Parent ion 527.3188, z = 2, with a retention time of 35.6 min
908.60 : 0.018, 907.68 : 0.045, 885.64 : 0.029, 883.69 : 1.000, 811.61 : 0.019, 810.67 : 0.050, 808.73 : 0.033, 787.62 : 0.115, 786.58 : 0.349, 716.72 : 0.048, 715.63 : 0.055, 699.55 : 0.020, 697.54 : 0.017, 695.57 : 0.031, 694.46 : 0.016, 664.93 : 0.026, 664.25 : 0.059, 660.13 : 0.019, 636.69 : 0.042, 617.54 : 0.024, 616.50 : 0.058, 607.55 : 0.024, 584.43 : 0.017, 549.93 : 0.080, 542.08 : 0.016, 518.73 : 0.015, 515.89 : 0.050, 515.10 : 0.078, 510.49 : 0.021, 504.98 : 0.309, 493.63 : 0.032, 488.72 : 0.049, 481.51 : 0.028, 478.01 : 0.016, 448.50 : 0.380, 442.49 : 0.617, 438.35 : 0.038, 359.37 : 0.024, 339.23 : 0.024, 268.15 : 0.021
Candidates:
  (+57.02)-IPAVQELVK [fairly confident, 85%]
  anything else [doubtful, 15%]
Mods: carbamidomethylation on the N-terminus
Formula: C48H84N12O14
Calculated mass: 1052.6230 Da
Matched intensity: 63%
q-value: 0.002
From protein: Chaperone protein DnaK (dnaK, Q6MT06)
Measured neutral mass: 1052.623 Da
Stretches of unproven order: Q5-E6
Assigned peaks:
- b2, 268.15
- b3, 339.23
- y3, 359.37
- b4, 438.35
- y8^2, 442.49
- y5, 616.50
- y5+i, 617.54
- b6, 695.57
- y6, 715.63
- y7, 786.58
- y7+i, 787.62
- b7, 808.73
- y8, 883.69
- b8, 907.68
- b8+i, 908.60

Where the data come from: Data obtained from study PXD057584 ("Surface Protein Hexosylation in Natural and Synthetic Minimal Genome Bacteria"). The study covers Mycoplasmoides genitalium G37 and Mycoplasma mycoides subsp. capri str. GM12. The study tests whether the surface protein hexosylation system, which uses hexoses cleaved from exogenous oligosaccharides, is conserved in minimal-genome mycoplasmas, including the synthetic minimal bacterium JCVI-Syn3A. Membrane-enriched proteins were digested and analysed by LC-MS/MS to find hexosylated peptides and sites. The sample: strain: JCVI-Syn3A; material: membrane-enriched cell fraction; genotype: synthetic minimal genome; medium: SP4 medium with 3 mg/mL maltose; time: stationary phase; extract: trypsin/Lys-C digest, C18 cleanup. The proteins were cleaved with trypsin. Mass spectrometer: LTQ Orbitrap Velos Pro. MS2 resolution: low (0.5 m/z tolerance).